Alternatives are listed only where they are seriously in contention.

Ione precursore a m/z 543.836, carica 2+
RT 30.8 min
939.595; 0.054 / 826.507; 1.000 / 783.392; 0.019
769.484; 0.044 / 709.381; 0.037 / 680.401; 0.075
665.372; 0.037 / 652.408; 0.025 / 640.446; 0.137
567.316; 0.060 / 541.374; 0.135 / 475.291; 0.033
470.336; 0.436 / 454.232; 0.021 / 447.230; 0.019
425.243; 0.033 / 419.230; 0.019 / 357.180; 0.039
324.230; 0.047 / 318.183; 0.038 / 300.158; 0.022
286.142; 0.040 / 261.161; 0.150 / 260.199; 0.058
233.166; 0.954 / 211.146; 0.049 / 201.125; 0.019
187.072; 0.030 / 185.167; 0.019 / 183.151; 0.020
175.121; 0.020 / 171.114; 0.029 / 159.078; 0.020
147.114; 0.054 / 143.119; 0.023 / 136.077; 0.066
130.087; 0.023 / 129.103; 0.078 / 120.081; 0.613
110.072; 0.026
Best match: FIGEVAPLIK 99%
PTMs: none
Share of listed intensity explained: 89%
Bonds covered: 8 of 9
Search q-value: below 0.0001
Protein match: Type I-E CRISPR-associated protein Cse1/CasA (casA, A0A4P6HI22)
Protein positions: 412-421
Residues whose order the peaks leave open: P7-L8
Peak assignments:
939.595; 0.054 "y9" / 826.507; 1.000 "y8" / 783.392; 0.019 "unassigned"
769.484; 0.044 "y7" / 709.381; 0.037 "unassigned" / 680.401; 0.075 "unassigned"
665.372; 0.037 "unassigned" / 652.408; 0.025 "unassigned" / 640.446; 0.137 "y6"
567.316; 0.060 "unassigned" / 541.374; 0.135 "y5" / 475.291; 0.033 "unassigned"
470.336; 0.436 "y4" / 454.232; 0.021 "unassigned" / 447.230; 0.019 "b4"
425.243; 0.033 "unassigned" / 419.230; 0.019 "a4" / 357.180; 0.039 "internal GEVA"
324.230; 0.047 "internal PLI" / 318.183; 0.038 "b3" / 300.158; 0.022 "internal IGE"
286.142; 0.040 "internal GEV" / 261.161; 0.150 "b2" / 260.199; 0.058 "y2"
233.166; 0.954 "a2" / 211.146; 0.049 "internal PL" / 201.125; 0.019 "unassigned"
187.072; 0.030 "internal GE" / 185.167; 0.019 "unassigned" / 183.151; 0.020 "internal PL-CO"
175.121; 0.020 "unassigned" / 171.114; 0.029 "internal IG" / 159.078; 0.020 "internal GE-CO"
147.114; 0.054 "y1" / 143.119; 0.023 "internal IG-CO" / 136.077; 0.066 "unassigned"
130.087; 0.023 "y1-NH3" / 129.103; 0.078 "y1-H2O" / 120.081; 0.613 "Imm-F"
110.072; 0.026 "unassigned"

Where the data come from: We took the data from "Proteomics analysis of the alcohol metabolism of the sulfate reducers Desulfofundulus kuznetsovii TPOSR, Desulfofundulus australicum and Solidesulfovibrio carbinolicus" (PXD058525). Sample conditions: material: cells; genotype: wild type; treatment: electron donor: methanol; dose: 20 mM; medium: sulfate basal medium with cobalt and vitamin B12; time: mid-exponential phase. The enzyme used for digestion was trypsin. Spectra were acquired by HCD fragmentation; the instrument was Orbitrap Exploris 480.